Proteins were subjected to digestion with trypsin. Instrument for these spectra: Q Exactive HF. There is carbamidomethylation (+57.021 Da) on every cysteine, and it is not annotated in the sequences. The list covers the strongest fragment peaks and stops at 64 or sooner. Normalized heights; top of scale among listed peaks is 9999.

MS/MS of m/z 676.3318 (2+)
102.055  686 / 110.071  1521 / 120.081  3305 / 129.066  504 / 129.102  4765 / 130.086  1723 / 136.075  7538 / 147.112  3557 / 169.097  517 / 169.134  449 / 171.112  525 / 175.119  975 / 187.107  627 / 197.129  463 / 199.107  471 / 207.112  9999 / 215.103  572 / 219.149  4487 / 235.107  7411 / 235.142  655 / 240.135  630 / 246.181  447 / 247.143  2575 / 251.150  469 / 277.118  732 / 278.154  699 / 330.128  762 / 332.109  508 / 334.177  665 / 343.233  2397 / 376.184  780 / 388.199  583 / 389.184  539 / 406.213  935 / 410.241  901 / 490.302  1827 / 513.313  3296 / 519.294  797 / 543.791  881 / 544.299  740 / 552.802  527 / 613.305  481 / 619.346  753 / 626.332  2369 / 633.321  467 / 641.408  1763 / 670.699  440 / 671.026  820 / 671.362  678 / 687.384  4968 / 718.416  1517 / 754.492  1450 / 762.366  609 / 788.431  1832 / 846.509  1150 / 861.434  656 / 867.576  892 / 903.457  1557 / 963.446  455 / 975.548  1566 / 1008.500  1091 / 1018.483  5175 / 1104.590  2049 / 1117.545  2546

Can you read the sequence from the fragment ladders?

Since the precursor at m/z 676.3318 has charge 2+, its neutral mass is 1350.649 Da.

Start at 19.018 (water plus a proton) and follow the y series from the C-terminus:
y1 147.112: +128.094 = K
y2 278.154: +131.042 = M
y3 406.213: +128.059 = Q
y4 519.294: +113.081 = L/I
y6 687.384: +168.090 = a mass that would fit A + P
y7 788.431: +101.047 = T
y8 903.457: +115.026 = D
y9 1018.483: +115.026 = D
y10 1117.545: +99.062 = V
The whole peptide (MH+) lies 234.11 above the last y ion, matching a mass that would fit A + Y, or F + S, or H + P

b-ion ladder, read starting at the N-terminus, from a single proton (1.007):
b2 235.107: +234.100 = a mass that would fit A + Y, or F + S, or H + P
b3 334.177: +99.070 = V

Together the steps give (234.100 Da)VDDT(168.090 Da)LQMK, with each open stretch written as its mass. Mass does not tell L from I, so L stands for either.

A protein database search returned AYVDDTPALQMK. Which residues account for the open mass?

AY accounts for the 234.100 gap (calc. 234.100).
PA accounts for the 168.090 gap (calc. 168.090).
Peptide mass: 1350.649 Da (calculated).

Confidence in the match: very strong, 99%
What each peak is: 147.112 (y1); 278.154 (y2); 406.213 (y3); 519.294 (y4); 687.384 (y6); 788.431 (y7); 903.457 (y8); 1018.483 (y9); 1117.545 (y10); 235.107 (b2); 334.177 (b3); 129.102 (y1-18); 130.086 (y1-17); 388.199 (y3-18); 389.184 (y3-17); 207.112 (a2); 169.097 (internal PA); 171.112 (internal TP-28); 187.107 (internal VD-28); 199.107 (internal TP); 215.103 (internal VD); 330.128 (internal VDD); 332.109 (internal DDT); 410.241 (internal PALQ); 136.075 (immonium Y)